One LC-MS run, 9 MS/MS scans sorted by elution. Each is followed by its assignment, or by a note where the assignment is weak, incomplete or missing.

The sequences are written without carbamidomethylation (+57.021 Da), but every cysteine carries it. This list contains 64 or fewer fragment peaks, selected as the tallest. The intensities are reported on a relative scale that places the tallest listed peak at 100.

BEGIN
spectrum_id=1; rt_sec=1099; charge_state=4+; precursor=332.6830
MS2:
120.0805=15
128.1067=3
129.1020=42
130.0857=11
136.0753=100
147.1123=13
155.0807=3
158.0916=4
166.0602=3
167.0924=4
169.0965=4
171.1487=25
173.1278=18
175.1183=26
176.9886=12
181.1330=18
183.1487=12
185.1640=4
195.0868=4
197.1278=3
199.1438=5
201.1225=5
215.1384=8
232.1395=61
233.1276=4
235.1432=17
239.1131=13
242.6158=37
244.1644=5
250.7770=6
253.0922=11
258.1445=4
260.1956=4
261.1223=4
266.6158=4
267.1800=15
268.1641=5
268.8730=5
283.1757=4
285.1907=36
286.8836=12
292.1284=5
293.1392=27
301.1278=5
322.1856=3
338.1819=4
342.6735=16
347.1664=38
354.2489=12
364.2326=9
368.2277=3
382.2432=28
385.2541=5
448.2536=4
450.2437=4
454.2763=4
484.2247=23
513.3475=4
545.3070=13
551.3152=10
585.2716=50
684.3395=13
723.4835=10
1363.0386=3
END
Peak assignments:
136.0753 immonium Y
158.0916 y1-NH3
169.0965 b2-NH3
171.1487 VV-CO internal
173.1278 VT-CO internal
175.1183 y1
197.1278 VP internal
199.1438 VV internal
201.1225 VT internal
232.1395 y2
233.1276 PY-CO internal
239.1131 TH internal
242.6158 y4^2
253.0922 HD internal
261.1223 PY internal
267.1800 b3-H2O
268.1641 b3-NH3
285.1907 b3
293.1392 y5^2
338.1819 VTH internal
342.6735 y6^2
347.1664 y3
354.2489 a4
364.2326 b4-H2O
382.2432 b4
484.2247 y4
545.3070 b5
585.2716 y5
684.3395 y6
Hits:
1. KGVPYVVTHDGR - 99%
Matched intensity: 69%; Backbone bonds with an ion: 9 of 11; Source protein: Small ribosomal subunit protein eS4B (RPS4B, P0CX36); Protein's organism: Saccharomyces cerevisiae; Precursor neutral mass: 1326.703 Da

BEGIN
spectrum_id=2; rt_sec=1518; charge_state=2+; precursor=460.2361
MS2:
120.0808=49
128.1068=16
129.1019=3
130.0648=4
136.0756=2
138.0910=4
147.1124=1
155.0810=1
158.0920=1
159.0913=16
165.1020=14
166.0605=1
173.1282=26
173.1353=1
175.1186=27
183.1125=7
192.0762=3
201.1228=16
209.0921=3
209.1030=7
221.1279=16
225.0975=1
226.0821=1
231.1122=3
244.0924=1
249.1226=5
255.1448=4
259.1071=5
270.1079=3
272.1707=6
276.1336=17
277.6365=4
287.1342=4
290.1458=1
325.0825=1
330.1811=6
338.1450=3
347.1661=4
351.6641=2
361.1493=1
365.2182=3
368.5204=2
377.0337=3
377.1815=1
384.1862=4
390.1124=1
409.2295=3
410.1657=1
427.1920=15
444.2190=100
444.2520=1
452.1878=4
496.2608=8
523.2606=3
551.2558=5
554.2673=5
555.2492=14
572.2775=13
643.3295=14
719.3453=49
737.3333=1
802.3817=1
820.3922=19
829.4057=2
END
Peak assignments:
120.0808 immonium F
155.0810 PG internal
158.0920 y1-NH3
173.1282 a2
175.1186 y1
183.1125 b2-H2O
201.1228 b2
221.1279 TF-CO internal
231.1122 TF-H2O internal
249.1226 TF internal
270.1079 PGD internal
276.1336 FQ internal
277.6365 y5-H2O^2
290.1458 y2
330.1811 b3-H2O
347.1661 y3
351.6641 y6-NH3^2
377.1815 TFQ internal
427.1920 y4-NH3
444.2190 y4
554.2673 y5-H2O
555.2492 y5-NH3
572.2775 y5
719.3453 y6
802.3817 y7-H2O
820.3922 y7
Hits:
1. VTFQPGDR - 99%
Matched intensity: 72%; Backbone bonds with an ion: 7 of 7; Source protein: Transcription elongation factor SPT5 (SPT5, P27692); Protein's organism: Saccharomyces cerevisiae; Precursor neutral mass: 918.458 Da

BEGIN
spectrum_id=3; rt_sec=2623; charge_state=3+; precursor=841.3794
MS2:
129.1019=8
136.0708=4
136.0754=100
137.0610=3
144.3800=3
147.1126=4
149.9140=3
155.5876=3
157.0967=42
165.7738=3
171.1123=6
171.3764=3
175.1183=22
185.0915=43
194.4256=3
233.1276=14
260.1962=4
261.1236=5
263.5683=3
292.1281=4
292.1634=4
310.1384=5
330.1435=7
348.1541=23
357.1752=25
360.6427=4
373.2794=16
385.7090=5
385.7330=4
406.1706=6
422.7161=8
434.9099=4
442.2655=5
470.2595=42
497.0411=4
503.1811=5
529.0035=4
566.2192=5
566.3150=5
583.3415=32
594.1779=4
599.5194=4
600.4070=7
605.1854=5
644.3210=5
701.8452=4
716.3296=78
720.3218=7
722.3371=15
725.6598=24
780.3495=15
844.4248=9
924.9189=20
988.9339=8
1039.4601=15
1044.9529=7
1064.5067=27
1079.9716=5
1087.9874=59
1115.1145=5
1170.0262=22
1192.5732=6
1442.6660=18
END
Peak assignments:
136.0754 immonium Y
137.0610 y2-NH3^2
157.0967 a2
175.1183 y1
185.0915 b2
233.1276 PY-CO internal
261.1236 PY internal
292.1281 YQ internal
292.1634 YK internal
310.1384 y5^2
330.1435 b3-H2O
348.1541 b3
406.1706 NYQ internal
422.7161 y7^2
716.3296 y6
725.6598 y18^3
844.4248 y7
988.9339 y16^2
1039.4601 y17^2
1064.5067 y9
1087.9874 y18^2
1192.5732 y10
1442.6660 y12
Hits:
1. SPYPTENYQSYQGYKPNQSDR - 99%
Matched intensity: 62%; Backbone bonds with an ion: 11 of 20; Source protein: [PSI+] induction protein 2 (PIN2, Q12057); Protein's organism: Saccharomyces cerevisiae; Precursor neutral mass: 2521.116 Da

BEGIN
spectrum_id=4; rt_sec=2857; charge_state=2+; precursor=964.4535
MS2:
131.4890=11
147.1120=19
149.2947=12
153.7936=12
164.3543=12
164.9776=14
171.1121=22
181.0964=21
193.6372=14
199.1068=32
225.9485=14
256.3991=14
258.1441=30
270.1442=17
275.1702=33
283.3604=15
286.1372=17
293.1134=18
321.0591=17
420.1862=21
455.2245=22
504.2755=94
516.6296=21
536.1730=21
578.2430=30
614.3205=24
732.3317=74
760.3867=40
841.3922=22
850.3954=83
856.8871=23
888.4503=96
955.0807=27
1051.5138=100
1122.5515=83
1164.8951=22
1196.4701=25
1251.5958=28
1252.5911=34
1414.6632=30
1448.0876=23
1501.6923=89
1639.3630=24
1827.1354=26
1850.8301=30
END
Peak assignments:
147.1120 y1
171.1121 PT-CO internal
181.0964 PT-H2O internal
199.1068 PT internal
258.1441 y2-NH3
275.1702 y2
286.1372 PTS internal
293.1134 YE internal
420.1862 YQQ internal
504.2755 y4
578.2430 PTSYE internal
614.3205 y5-H2O
760.3867 y6
841.3922 y14-H2O^2
850.3954 y14^2
888.4503 y7
1051.5138 y8
1122.5515 y9
1251.5958 y10
1252.5911 y10 13C
1414.6632 y11
1501.6923 y12
Hits:
1. LDPTSYEAYQQQTQQK - 99%
Matched intensity: 66%; Backbone bonds with an ion: 11 of 15; Source protein: Casein kinase I homolog 2 (YCK2, P23292); Protein's organism: Saccharomyces cerevisiae; Precursor neutral mass: 1926.892 Da

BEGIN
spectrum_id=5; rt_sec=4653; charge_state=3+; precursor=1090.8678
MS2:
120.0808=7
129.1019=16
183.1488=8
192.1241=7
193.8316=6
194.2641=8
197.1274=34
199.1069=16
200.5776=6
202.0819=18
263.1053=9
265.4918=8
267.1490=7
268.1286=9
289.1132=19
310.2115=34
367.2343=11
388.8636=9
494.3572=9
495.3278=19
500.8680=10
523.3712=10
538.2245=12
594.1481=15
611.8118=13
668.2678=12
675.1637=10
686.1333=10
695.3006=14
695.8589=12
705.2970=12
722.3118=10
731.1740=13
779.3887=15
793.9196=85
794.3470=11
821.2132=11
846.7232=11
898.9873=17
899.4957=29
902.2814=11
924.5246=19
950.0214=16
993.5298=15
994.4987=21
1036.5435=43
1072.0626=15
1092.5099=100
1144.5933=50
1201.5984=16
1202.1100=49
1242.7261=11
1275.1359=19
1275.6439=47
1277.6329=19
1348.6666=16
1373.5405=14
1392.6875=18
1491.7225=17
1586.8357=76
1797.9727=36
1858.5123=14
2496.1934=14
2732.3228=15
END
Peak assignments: no ion series assigned
Hits: unknown
Precursor neutral mass: 3269.582 Da

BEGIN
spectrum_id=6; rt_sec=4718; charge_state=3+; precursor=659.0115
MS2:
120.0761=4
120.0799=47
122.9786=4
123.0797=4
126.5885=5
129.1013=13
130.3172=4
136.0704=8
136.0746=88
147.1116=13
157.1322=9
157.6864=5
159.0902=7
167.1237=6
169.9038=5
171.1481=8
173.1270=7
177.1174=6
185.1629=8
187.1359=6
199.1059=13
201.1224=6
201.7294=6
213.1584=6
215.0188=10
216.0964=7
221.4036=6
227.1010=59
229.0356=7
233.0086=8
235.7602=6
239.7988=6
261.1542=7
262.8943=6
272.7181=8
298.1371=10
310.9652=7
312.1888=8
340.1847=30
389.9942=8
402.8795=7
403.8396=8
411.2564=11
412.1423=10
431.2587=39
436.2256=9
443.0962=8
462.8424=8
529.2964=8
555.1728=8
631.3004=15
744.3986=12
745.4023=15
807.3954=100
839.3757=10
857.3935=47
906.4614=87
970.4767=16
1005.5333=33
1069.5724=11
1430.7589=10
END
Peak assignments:
120.0799 immonium F
129.1013 y1-H2O
147.1116 y1
185.1629 IV-CO internal
199.1059 PE-CO internal
213.1584 IV internal
216.0964 b2
227.1010 PE internal
298.1371 APE internal
340.1847 PEI internal
431.2587 y4
631.3004 b7
807.3954 y7
839.3757 b9-H2O
857.3935 b9
906.4614 y8
970.4767 b10
1005.5333 y9
Hits:
1. QSSSGLAPEIVVFNDGNIK - 90%
Matched intensity: 58%; Backbone bonds with an ion: 8 of 18; Source protein: Endoplasmic reticulum mannosyl-oligosaccharide 1,2-alpha-mannosidase (MNS1, P32906); Protein's organism: Saccharomyces cerevisiae; Precursor neutral mass: 1974.013 Da

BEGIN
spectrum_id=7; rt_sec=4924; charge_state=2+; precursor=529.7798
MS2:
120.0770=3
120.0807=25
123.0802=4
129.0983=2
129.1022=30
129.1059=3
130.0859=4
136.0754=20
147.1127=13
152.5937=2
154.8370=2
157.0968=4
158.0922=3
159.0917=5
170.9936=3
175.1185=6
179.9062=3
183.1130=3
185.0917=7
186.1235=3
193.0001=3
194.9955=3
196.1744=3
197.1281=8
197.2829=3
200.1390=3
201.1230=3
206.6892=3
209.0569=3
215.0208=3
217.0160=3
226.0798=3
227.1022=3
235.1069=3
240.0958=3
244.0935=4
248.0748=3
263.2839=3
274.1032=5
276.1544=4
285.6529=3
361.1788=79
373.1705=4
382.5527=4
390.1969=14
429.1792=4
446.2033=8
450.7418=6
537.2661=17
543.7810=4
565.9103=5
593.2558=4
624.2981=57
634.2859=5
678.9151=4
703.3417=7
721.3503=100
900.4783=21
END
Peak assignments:
120.0807 immonium F
129.1022 y1-H2O
130.0859 y1-NH3
147.1127 y1
157.0968 PS-CO internal
185.0917 PS internal
197.1281 a2
226.0798 NE-H2O internal
235.1069 SF internal
244.0935 NE internal
276.1544 y2
361.1788 y6^2
373.1705 y3-NH3
390.1969 y3
446.2033 PSFN internal
537.2661 y4
624.2981 y5
703.3417 y6-H2O
721.3503 y6
Hits:
1. (pyro)-QILPSFNEK - 99%
Matched intensity: 70%; Backbone bonds with an ion: 6 of 8; Source protein: Nucleoporin NUP159 (NUP159, P40477); Protein's organism: Saccharomyces cerevisiae; Precursor neutral mass: 1057.545 Da

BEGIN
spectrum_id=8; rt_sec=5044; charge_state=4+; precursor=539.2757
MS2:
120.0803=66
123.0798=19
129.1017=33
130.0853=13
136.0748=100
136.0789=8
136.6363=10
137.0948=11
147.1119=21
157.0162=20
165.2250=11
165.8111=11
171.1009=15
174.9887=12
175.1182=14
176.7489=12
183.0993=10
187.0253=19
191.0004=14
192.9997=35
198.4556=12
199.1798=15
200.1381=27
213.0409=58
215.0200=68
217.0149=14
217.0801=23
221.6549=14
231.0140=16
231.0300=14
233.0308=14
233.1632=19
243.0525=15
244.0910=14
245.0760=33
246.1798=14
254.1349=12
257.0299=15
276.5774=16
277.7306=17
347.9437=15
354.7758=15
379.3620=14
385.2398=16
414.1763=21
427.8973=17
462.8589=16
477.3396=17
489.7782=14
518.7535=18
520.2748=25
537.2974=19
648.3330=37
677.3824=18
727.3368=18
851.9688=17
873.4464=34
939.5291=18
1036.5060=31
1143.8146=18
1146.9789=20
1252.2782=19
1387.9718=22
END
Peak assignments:
120.0803 immonium F
129.1017 y1-H2O
130.0853 y1-NH3
136.0748 immonium Y
147.1119 y1
246.1798 y2
518.7535 y8^2
520.2748 b4
648.3330 b5
873.4464 y7
1036.5060 y8
Hits:
1. KYLDQIDELYEDFHVVK - 90%
Matched intensity: 29%; Backbone bonds with an ion: 6 of 16; Source protein: ATPase GET3 (GET3, Q12154); Protein's organism: Saccharomyces cerevisiae; Precursor neutral mass: 2153.074 Da

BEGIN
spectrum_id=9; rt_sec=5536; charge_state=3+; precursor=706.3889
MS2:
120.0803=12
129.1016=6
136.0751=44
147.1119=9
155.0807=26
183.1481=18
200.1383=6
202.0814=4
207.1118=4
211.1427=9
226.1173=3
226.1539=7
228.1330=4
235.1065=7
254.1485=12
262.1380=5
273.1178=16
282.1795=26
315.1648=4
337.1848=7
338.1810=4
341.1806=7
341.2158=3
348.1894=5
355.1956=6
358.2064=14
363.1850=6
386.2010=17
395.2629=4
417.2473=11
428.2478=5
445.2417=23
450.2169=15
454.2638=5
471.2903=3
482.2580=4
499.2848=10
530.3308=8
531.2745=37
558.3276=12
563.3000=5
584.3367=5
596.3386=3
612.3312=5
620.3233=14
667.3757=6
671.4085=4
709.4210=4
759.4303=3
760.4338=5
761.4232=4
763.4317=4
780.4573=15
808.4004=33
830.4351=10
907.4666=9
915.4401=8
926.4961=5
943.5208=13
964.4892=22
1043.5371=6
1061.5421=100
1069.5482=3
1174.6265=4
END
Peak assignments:
129.1016 y1-H2O
136.0751 immonium Y
147.1119 y1
155.0807 PG internal
183.1481 LP-CO internal
200.1383 NI-CO internal
202.0814 SN internal
207.1118 AY-CO internal
211.1427 LP internal
228.1330 NI internal
235.1065 AY internal
254.1485 PGV internal
262.1380 y2
273.1178 b3
282.1795 PIA internal
315.1648 SNI internal
341.2158 NIL internal
348.1894 IAY internal
355.1956 PGVT internal
358.2064 a4
363.1850 y3
386.2010 b4
395.2629 LPIA internal
428.2478 SNIL internal
445.2417 PIAY internal
450.2169 y4
471.2903 a5
482.2580 b5-NH3
499.2848 b5
531.2745 y11^2
558.3276 PIAYI internal
563.3000 y5
596.3386 b6
620.3233 y6
709.4210 b7
763.4317 b8-NH3
780.4573 b8
808.4004 y8
907.4666 y9
926.4961 b9-NH3
943.5208 b9
964.4892 y10
1043.5371 y11-H2O
1061.5421 y11
1174.6265 y12
Hits:
1. ASNILPIAYIPGVTSGLSTDK - 99%
Matched intensity: 84%; Backbone bonds with an ion: 17 of 20; Source protein: Protein OPY2 (OPY2, Q06810); Protein's organism: Saccharomyces cerevisiae; Precursor neutral mass: 2116.145 Da

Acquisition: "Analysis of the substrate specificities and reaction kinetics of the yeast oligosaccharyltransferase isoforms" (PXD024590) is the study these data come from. Derived from Saccharomyces cerevisiae. The study compares the two isoforms of the yeast oligosaccharyltransferase complex, containing either Ost3p or Ost6p, purified from engineered strains that express only one isoform. Mass spectrometry of the purified complexes measured glycosylation site occupancy (after EndoH treatment) and site-specific glycan profiles on the complex glycoproteins Stt3p, Wbp1p and Ost1p. Kinetic assays with synthetic peptides and lipid-linked oligosaccharides were done separately by UPLC. Conditions of this sample: strain: BY4742 derivative; material: purified oligosaccharyltransferase complex; genotype: OST3 complex only (ost6 deletion, OST3 overexpression, OST4-1D4 tag); extract: tryptic peptides, EndoH deglycosylated. Digestion was done with trypsin. The instrument was Q Exactive, and the fragmentation method was HCD.